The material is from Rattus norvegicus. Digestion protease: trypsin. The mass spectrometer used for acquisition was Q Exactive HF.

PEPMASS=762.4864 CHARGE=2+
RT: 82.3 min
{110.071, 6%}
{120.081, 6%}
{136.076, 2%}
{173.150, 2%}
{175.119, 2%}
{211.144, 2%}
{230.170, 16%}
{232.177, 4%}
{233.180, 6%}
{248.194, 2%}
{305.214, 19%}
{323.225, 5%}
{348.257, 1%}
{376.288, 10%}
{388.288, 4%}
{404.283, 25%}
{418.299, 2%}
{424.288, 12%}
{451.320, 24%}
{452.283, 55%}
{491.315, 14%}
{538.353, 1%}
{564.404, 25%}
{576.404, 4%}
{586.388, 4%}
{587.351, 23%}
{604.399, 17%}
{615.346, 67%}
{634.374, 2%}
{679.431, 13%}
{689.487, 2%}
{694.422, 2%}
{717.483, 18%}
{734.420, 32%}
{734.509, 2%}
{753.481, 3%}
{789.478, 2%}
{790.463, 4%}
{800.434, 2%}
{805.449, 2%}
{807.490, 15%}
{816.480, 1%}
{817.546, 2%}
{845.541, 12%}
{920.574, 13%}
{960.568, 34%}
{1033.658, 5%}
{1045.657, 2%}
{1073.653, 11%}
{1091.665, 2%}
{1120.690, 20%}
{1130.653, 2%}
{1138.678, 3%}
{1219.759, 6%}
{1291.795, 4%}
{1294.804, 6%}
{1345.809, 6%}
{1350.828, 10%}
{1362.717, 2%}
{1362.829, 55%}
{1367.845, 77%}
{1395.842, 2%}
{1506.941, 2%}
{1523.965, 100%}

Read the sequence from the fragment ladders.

Precursor m/z = 762.4864, charge = 2+, neutral mass = 1522.958 Da.

y ions, from the C-terminus, starting at water plus a proton (19.018):
y1 451.320: +432.302 = K(+304.21)
y2 564.404: +113.084 = L/I
y3 679.431: +115.027 = D
y4 807.490: +128.059 = Q
y5 920.574: +113.084 = L/I
y6 1033.658: +113.084 = L/I
y7 1120.690: +87.032 = S
MH+ minus the last y ion: 403.28 = V with the terminal +304.21

In the b series, reading runs from the N-terminus and begins at a proton (1.007):
b1 404.283: +403.276 = V with the terminal +304.21
b2 491.315: +87.032 = S
b3 604.399: +113.084 = L/I
b4 717.483: +113.084 = L/I
b5 845.541: +128.058 = Q
b6 960.568: +115.027 = D
b7 1073.653: +113.085 = L/I
Subtracting water and the last b ion from MH+: 432.30 = K(+304.21)

We match the spectrum to (tmtpro)-VSLLQDLK(tmtpro), calculated mass 1522.958 Da. The ladders do not distinguish L from I.

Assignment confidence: high
Fragment annotation:
m/z 305.21: cleaved tag
m/z 376.29: a1
m/z 404.28: b1
m/z 451.32: y1
m/z 491.32: b2
m/z 564.40: y2
m/z 576.40: a3
m/z 586.39: b3-H2O
m/z 604.40: b3
m/z 679.43: y3
m/z 689.49: a4
m/z 717.48: b4
m/z 753.48: precursor-H2O 2+
m/z 789.48: y4-H2O
m/z 790.46: y4-NH3
m/z 807.49: y4
m/z 817.55: a5
m/z 845.54: b5
m/z 920.57: y5
m/z 960.57: b6
m/z 1033.66: y6
m/z 1045.66: a7
m/z 1073.65: b7
m/z 1120.69: y7
m/z 1523.97: precursor